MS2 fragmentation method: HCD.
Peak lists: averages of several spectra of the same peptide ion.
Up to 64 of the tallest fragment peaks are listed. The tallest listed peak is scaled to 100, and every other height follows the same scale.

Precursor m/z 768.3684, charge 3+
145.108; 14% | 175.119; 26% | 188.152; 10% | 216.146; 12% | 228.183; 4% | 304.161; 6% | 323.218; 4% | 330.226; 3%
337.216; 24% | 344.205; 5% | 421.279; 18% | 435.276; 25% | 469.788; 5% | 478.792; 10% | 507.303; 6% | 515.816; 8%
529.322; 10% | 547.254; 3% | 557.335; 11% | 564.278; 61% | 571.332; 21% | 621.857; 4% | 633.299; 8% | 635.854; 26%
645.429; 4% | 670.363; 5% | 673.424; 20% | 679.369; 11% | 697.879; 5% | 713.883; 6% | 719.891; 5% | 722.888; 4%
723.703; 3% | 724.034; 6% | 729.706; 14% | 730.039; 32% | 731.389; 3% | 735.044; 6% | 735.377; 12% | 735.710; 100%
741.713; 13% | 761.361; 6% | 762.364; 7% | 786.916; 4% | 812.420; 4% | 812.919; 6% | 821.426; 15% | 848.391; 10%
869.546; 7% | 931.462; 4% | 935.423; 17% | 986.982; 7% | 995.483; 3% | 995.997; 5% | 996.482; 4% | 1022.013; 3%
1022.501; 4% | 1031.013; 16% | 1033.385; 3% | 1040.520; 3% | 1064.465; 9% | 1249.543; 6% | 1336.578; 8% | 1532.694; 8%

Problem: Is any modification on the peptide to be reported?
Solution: Yes, specifically an iTRAQ 4-plex tag on the N-terminus, an iTRAQ 4-plex tag on K4 and phosphorylation on S14.

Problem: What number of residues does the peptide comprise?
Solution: Residues: 18.

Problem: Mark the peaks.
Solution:
mz,ion
175.12,y1
304.16,y2
564.28,y4
216.15,b1
344.21,b2
673.42,b4
337.22,b4^2+
869.55,b6
435.28,b6^2+
478.79,b7^2+
507.30,b8^2+
571.33,b9^2+
635.85,b10^2+
679.37,b11^2+
722.89,b12^2+
786.92,b13^2+
547.25,y4-NH3
633.30,y5-H3PO4
761.36,y6-H3PO4
848.39,y7-H3PO4
935.42,y8-H3PO4
1064.47,y9-H3PO4
1249.54,y11-H3PO4
1336.58,y12-H3PO4
1532.69,y14-H3PO4
931.46,y16-H3PO4^2+
995.48,y17-H3PO4^2+
469.79,b7-H2O^2+
670.36,b11-H2O^2+
713.88,b12-H2O^2+
821.43,b14-H3PO4^2+
188.15,a1
645.43,a4
735.71,parent-H3PO4^3+
762.36,parent-H2O^3+
330.23,int GK[+144.1021]
145.11,cleaved tag
996.00,y17-H3PO4^2+ iso1
996.48,y17-H3PO4^2+ iso2

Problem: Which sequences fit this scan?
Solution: [+144.1021]-AQGK[+144.1021]PVSGQESSQS[+79.9663]PYER, probability 0.98

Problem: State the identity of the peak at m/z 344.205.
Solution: mz=344.205; ion=b2; description=the first 2 residues (AQ), charge 1+

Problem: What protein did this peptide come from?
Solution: Protein transport protein Sec31A (Sec31a, Q3UPL0), residues 788 to 805.

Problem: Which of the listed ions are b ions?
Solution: b1, b2, b4, b6, b7, b8, b9, b10, b11, b12 and b13.

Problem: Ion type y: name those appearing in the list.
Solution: y1, y2 and y4.